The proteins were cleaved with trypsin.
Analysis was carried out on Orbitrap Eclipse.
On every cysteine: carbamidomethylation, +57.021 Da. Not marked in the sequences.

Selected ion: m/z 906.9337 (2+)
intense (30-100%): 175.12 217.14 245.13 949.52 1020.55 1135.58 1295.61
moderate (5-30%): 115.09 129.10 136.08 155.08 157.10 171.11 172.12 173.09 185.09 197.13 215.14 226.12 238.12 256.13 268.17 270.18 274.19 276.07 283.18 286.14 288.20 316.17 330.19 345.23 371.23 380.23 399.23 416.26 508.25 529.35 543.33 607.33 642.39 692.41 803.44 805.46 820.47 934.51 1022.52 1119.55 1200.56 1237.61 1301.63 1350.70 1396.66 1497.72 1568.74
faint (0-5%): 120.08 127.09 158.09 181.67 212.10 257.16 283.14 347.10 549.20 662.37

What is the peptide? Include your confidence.
MIATTCDAEQYLAAVR (firm)

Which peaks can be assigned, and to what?
Imm-Y: 136.08
int AT-H2O: 155.08
y1-NH3: 158.09
int AV: 171.11
int AT: 173.09
y1: 175.12
a2: 217.14
b2: 245.13
y2-NH3: 257.16
y2: 274.19
int CD: 276.07
b3: 316.17
y3: 345.23
int CDA: 347.10
y4: 416.26
y5: 529.35
y6: 692.41
y7-NH3: 803.44
y7: 820.47
y8: 949.52
y9: 1020.55
y10: 1135.58
y11: 1295.61
y12: 1396.66
y13: 1497.72
y14: 1568.74

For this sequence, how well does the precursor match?
The expected m/z is 906.9346, making the error -1.0 ppm.